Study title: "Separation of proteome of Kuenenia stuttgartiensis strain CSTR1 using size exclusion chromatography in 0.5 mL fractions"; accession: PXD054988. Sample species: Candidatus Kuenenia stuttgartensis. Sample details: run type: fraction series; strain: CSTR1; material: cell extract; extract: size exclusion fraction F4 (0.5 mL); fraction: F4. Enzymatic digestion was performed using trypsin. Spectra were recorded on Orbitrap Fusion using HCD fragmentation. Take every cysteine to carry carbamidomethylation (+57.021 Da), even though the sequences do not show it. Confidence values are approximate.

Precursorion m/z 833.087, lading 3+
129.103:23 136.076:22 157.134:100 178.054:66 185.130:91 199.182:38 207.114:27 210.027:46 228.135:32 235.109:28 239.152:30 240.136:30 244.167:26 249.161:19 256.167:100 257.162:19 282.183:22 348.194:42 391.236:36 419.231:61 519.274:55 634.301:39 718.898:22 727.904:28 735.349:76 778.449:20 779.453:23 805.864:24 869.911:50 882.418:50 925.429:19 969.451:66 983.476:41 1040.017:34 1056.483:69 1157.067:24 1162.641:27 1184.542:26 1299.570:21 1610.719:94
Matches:
  AIAYIVQKPDVDQSSFTDALCR	0.99
Chemical formula: C109H173N29O36S
Calculated monoisotopic mass: 2496.2319 Da
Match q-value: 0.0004
Taxon: Kuenenia stuttgartiensis
Order not shown by the fragments: A1-I2, V6-Q7, P9-V11, A19-R22
Peaks accounted for: immonium Y (136.08), a2 (157.13), b2 (185.13), internal-AY-CO (207.11), internal-VQ (228.14), internal-AY (235.11), b3 (256.17), internal-QK (257.16), internal-IAY (348.19), a4 (391.24), b4 (419.23), y4 (519.27), y5 (634.30), y6 (735.35), y14++ (805.86), y15++ (869.91), y7 (882.42), y16-NH3++ (925.43), y8 (969.45), y17++ (983.48), y18++ (1040.02), y9 (1056.48), y20++ (1157.07), y10 (1184.54), y11 (1299.57), y14 (1610.72)